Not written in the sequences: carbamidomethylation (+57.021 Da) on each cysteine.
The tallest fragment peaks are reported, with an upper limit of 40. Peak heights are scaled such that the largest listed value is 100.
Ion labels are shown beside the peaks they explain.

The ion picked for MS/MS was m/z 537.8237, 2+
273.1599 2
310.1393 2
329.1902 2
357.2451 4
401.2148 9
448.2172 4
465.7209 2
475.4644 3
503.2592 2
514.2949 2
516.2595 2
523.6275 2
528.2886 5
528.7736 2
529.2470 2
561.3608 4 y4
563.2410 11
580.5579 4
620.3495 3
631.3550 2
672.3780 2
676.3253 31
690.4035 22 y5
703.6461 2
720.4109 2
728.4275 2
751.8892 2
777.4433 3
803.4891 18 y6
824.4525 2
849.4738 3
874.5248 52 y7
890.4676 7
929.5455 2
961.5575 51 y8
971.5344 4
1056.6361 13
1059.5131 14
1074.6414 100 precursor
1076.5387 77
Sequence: ISALEK(+86.04)TVK
Est. probability: 0.50
Could also be: ISALEKTVK(+86.04) 0.40
Positional isomers that this scan does not fully resolve.
Measured neutral mass: 1073.633 Da

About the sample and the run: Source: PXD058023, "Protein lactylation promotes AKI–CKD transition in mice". Species sampled: Mus musculus. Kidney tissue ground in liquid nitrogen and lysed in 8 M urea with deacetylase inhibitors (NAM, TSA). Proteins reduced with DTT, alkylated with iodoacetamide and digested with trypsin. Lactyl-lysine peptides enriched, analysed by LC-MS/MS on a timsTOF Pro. Recorded for this sample: material: kidney. Enzymatic digestion was performed using trypsin. Run on timsTOF Pro. Peaks come from MaxQuant's processed lists, in which most multiply charged fragments are given as 1+.